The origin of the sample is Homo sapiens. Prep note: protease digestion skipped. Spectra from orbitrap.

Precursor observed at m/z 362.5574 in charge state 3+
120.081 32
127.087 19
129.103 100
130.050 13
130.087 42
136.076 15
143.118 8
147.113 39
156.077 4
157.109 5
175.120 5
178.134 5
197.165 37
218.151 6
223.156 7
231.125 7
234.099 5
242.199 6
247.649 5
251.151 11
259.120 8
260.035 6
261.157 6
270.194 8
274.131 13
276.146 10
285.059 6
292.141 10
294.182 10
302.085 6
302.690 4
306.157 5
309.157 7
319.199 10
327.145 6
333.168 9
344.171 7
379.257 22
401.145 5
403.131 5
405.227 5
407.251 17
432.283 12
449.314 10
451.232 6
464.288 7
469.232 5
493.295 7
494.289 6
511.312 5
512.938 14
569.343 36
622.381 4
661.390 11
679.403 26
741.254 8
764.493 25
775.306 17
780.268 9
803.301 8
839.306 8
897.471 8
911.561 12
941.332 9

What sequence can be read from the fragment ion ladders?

For precursor m/z 362.5574 and charge 3+: neutral mass 1084.650 Da.

y series, read from the C-terminus, starting from water plus a proton (19.018):
y1 147.113: +128.095 = K
y2 294.182: +147.069 = F
y4 464.288: +170.106 = a gap that fits A + V, or G + L/I (order open)
From: last y ion; to: whole peptide (MH+); difference: 621.37 = a gap, left open

From a start of one proton (1.007), the b ions read from the N-terminal end:
b2 270.194: +269.187 = a gap that fits L/I + R (order open)
b3 407.251: +137.057 = H
b4 494.289: +87.038 = S
b5 622.381: +128.092 = K
b6 679.403: +57.022 = G
Step from the final b ion to the whole peptide (MH+ - H2O): 388.24 = a gap, left open

Between the cleavages of b 679.403 and y 294.182, by the precursor mass: 113.08 = L/I

Partial sequence: [269.187]HSKGLFK. I and L are not distinguished.

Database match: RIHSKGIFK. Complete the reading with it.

269.187 Da is RI, whose residues add up to 269.185.
Total: 1084.651 Da calculated, 1084.650 Da from the precursor.

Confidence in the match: 99%
Matched peaks: F immonium at 120.081, b2-NH3(2+) at 127.087, y1-H2O at 129.103, y1-NH3 at 130.087, y1 at 147.113, a2 at 242.199, b4(2+) at 247.649, b2 at 270.194, y2 at 294.182, b5-H2O(2+) at 302.690, a3 at 379.257, b3 at 407.251, y4 at 464.288, b4 at 494.289, b5 at 622.381, b6-H2O at 661.390, b6 at 679.403